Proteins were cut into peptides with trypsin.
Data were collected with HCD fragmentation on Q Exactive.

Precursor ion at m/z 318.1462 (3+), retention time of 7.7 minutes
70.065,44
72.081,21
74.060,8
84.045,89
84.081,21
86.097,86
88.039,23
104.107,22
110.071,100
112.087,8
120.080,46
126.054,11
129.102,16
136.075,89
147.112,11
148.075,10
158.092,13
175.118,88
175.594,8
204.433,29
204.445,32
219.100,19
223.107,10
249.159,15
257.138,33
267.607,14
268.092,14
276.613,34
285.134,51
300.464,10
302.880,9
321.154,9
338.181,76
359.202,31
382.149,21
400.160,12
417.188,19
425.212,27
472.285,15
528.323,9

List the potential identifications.
HFDQSYR - 0.99

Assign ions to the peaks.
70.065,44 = ?
72.081,21 = ?
74.060,8 = ?
84.045,89 = imm Q-NH3
84.081,21 = ?
86.097,86 = ?
88.039,23 = imm D
104.107,22 = ?
110.071,100 = imm H
112.087,8 = imm R-NH3
120.080,46 = imm F
126.054,11 = ?
129.102,16 = ?
136.075,89 = imm Y
147.112,11 = ?
148.075,10 = ?
158.092,13 = y1-NH3+
175.118,88 = y1+
175.594,8 = ?
204.433,29 = ?
204.445,32 = ?
219.100,19 = ?
223.107,10 = ?
249.159,15 = ?
257.138,33 = a2+
267.607,14 = ?
268.092,14 = ?
276.613,34 = ?
285.134,51 = b2+
300.464,10 = ?
302.880,9 = ?
321.154,9 = y2-NH3+
338.181,76 = y2+
359.202,31 = ?
382.149,21 = b3-H2O+
400.160,12 = b3+
417.188,19 = ?
425.212,27 = y3+
472.285,15 = ?
528.323,9 = ?

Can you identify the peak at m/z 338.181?
m/z 338.181: y2+, the last 2 residues (YR), charge 1+.

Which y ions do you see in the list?
y1, y2 and y3.

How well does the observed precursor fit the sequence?
Referenced to the computed m/z of 318.1472, the error is -3.3 ppm.

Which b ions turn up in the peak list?
b2 and b3.